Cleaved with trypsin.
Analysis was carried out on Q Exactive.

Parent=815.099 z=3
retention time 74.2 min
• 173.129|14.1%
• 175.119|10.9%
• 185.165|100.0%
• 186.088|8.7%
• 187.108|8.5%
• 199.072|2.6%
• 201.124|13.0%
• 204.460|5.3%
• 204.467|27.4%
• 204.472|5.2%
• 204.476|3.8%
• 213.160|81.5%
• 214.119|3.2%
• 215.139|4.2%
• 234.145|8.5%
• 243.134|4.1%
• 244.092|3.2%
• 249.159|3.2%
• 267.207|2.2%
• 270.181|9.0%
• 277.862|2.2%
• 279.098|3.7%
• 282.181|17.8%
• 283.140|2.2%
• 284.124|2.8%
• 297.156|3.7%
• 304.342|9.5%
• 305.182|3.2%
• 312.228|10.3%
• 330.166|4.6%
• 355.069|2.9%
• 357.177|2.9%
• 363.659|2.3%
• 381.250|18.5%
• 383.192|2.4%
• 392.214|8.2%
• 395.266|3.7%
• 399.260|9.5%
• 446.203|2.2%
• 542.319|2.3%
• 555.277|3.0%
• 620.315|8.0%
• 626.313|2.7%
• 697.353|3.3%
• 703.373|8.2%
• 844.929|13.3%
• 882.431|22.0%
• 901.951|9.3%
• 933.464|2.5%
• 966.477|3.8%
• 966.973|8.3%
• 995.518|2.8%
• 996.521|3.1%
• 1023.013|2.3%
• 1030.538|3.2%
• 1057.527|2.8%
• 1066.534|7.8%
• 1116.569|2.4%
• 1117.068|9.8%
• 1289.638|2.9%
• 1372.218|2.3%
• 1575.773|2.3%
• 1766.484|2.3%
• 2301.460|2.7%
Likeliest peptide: VIVSIENPADVC[Carbamidomethyl]VISARPYGQR
Reliability: fairly confident, 90%
Modified residues: carbamidomethylation on C12
Theoretical neutral mass: 2442.2689 Da
Share of listed intensity explained: 66%
Cleavages seen: 9 of 21
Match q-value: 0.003
Peak identities: 173.13 internal SI-CO | 175.12 y1 | 185.17 a2 | 186.09 internal GQ | 187.11 internal VS | 201.12 internal SI | 213.16 b2 | 215.14 internal IE-CO | 243.13 internal IE | 244.09 internal EN | 283.14 internal NPA | 284.12 internal PAD | 312.23 b3 | 330.17 internal SIE | 357.18 internal IEN | 381.25 b4-H2O | 383.19 internal PADV | 399.26 b4 | 446.20 internal PYGQ | 620.32 y5 | 703.37 y12 2+ | 844.93 y15 2+ | 901.95 y16 2+ | 966.48 y17 2+ | 966.97 y17 2+ 13C | 1023.01 y18 2+ | 1030.54 y9-NH3 | 1057.53 y19-H2O 2+ | 1066.53 y19 2+ | 1289.64 y11-NH3